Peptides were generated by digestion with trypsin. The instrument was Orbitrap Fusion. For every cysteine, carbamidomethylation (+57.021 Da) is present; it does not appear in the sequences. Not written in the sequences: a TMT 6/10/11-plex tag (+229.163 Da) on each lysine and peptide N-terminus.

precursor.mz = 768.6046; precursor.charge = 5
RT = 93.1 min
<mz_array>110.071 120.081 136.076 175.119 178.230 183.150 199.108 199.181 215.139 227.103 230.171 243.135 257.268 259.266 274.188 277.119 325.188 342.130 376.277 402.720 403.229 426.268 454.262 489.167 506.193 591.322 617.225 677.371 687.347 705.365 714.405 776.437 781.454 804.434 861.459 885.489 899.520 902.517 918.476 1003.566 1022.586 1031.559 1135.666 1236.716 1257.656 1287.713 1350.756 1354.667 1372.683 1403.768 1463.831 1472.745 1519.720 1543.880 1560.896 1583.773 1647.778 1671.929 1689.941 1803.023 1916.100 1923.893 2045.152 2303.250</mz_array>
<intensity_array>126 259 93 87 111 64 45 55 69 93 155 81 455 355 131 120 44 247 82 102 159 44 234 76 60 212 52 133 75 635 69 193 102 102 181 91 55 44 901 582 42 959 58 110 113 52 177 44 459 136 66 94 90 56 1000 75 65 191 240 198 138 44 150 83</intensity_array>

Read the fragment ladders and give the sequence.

For the precursor at m/z 768.6046 in charge state 5+, the neutral mass is 3837.987 Da.

In the y series, reading runs from the C-terminus and begins at water plus a proton (19.018):
y1 175.119: +156.101 = R
y2 274.188: +99.069 = V
y3 403.229: +129.041 = E
y? 1022.586: +619.357 = unidentified residues
y? 1135.666: +113.080 = L/I
y? 1236.716: +101.050 = T
y? 1350.756: +114.040 = N
y? 1560.896: +210.140 = a gap that may be L/I + P (this step gives no order)
y? 1689.941: +129.045 = E
y? 1803.023: +113.082 = L/I
y? 1916.100: +113.077 = L/I
y? 2045.152: +129.052 = E
From the last y ion up to MH+: 1793.84 = unidentified residues

Stepping through the b ions from the N-terminus, beginning from a proton (1.007):
b2 454.262: +453.255 = a gap that may be H + S, after taking off the terminal +229.16 (this step gives no order)
b3 591.322: +137.060 = H
b4 705.365: +114.043 = N
b5 804.434: +99.069 = V
b6 861.459: +57.025 = G
b7 918.476: +57.017 = G
b8 1031.559: +113.083 = L/I
b10 1257.656: +226.097 = a gap that may be E + P (this step gives no order)
b11 1372.683: +115.027 = D
b12 1519.720: +147.037 = M(+15.99)
b13 1647.778: +128.058 = Q
b15 1923.893: +276.115 = a gap that may be E + F (this step gives no order)

Joining the ladders at b 1647.778 and y 2045.152: 147.07 = F

The steps fix (453.255 Da)HNVGGL(226.097 Da)DM[Oxidation]QFELLE(210.140 Da)NTL(619.357 Da)EVR, where a mass stands for residues that they leave open. Read L as L or I.

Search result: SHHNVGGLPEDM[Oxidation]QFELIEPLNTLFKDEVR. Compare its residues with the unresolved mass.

Gap 453.255 -> [TMT6plex]-SH (453.254)
Gap 226.097 -> PE (226.095)
Gap 210.140 -> PL (210.137)
Gap 619.357 -> FK[TMT6plex]D (619.353)
Whole peptide: calculated 3837.977 Da, measured 3837.987.

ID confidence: near certain
Peaks accounted for:
175.119: y1
274.188: y2
403.229: y3
1022.586: y6
1135.666: y7
1236.716: y8
1350.756: y9
1560.896: y11
1689.941: y12
1803.023: y13
1916.100: y14
2045.152: y15
454.262: b2
591.322: b3
705.365: b4
804.434: b5
402.720: b5 2+
861.459: b6
918.476: b7
1031.559: b8
1257.656: b10
1372.683: b11
1519.720: b12
1647.778: b13
1923.893: b15
1543.880: y11-NH3
1671.929: y12-H2O
2303.250: y17-NH3
1354.667: b11-H2O
1583.773: b13-CH4SO
426.268: a2
677.371: a4
776.437: a5
1003.566: a8
199.108: int. PE-CO
215.139: int. TL
227.103: int. PE
243.135: int. EL
277.119: int. FE
325.188: int. PLN
342.130: int. PED
489.167: int. PEDM[Oxidation]
617.225: int. PEDM[Oxidation]Q
110.071: H immonium
120.081: F immonium
230.171: tag ion